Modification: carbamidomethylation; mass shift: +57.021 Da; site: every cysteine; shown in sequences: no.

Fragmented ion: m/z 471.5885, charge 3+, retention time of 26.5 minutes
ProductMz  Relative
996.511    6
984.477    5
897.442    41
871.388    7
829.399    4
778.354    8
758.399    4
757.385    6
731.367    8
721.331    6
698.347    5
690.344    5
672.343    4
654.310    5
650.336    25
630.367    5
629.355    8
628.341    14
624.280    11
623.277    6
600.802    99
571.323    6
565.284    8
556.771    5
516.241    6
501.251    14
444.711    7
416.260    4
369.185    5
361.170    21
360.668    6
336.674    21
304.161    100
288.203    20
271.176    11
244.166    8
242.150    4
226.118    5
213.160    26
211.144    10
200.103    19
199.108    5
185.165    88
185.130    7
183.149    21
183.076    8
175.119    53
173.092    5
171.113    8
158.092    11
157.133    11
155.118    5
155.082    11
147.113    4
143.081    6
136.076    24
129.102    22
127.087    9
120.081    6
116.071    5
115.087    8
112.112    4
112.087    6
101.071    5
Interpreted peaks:
* 175.119 = y1 +R
* 304.161 = y2 +E
* 516.241 = y4 +PD
* 672.343 = y5 +R
* 336.674 = y5 2+
* 444.711 = y7 2+ +TD
* 501.251 = y8 2+ +I
* 565.284 = y9 2+ +Q
* 600.802 = y10 2+ +A
* 650.336 = y11 2+ +V
* 213.160 = b2 +LV
* 158.092 = y1-NH3
* 871.388 = y7-NH3
* 984.477 = y8-NH3
* 556.771 = y9-NH3 2+
* 185.165 = a2
* 171.113 = int. VA
* 200.103 = int. AQ
* 242.150 = int. QI
* 101.071 = immonium Q
* 112.087 = immonium R-NH3
Call: LVAQITDRPDER
Match confidence: 50%
Runners-up: LVAQLTDRPDER (prob. 50%)
Measured neutral mass: 1411.744 Da

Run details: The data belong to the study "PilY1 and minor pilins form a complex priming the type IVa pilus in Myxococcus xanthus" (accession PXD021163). Source organism: Myxococcus xanthus DK 1622. The sample: strain: DK1622 derivative. The proteins underwent trypsin digestion. MS instrument: Q Exactive.